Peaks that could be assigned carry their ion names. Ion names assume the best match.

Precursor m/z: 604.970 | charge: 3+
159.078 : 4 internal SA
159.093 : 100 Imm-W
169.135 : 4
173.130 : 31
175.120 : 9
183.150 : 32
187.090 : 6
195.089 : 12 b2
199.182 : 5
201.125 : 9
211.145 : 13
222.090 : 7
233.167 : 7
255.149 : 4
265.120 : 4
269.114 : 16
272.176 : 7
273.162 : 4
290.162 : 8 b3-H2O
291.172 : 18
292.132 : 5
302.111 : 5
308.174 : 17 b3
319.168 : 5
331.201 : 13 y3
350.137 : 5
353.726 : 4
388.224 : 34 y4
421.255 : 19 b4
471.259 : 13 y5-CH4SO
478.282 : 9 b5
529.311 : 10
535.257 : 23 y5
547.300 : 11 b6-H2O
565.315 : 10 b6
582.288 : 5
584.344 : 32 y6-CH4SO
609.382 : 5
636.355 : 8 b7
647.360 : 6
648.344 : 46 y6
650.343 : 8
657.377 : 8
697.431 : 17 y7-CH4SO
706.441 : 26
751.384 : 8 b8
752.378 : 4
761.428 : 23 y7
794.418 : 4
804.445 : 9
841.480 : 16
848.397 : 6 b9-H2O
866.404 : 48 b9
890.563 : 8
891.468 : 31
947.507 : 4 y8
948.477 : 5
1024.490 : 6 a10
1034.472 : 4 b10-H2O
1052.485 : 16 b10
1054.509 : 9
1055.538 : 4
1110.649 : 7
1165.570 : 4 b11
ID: HGLLGSADDWLLM[Oxidation]GPSK
Posterior probability: 0.99
Modified residues: oxidation on M13; Elemental formula: C80H125N21O25S; Bonds covered: 13 of 16; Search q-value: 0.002; Protein's organism: Bombyx mori; Cleavage: one end was not made by the enzyme

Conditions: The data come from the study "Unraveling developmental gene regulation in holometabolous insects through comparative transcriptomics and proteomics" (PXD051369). Species sampled: Bombyx mori. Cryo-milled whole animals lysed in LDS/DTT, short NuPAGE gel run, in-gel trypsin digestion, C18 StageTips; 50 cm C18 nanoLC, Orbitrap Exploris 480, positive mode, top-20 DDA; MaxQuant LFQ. Conditions of this sample: material: whole animal; time: egg, freshly laid (white); stage: egg. The digesting enzyme was trypsin. The instrument was Orbitrap Exploris 480, and the fragmentation method was HCD.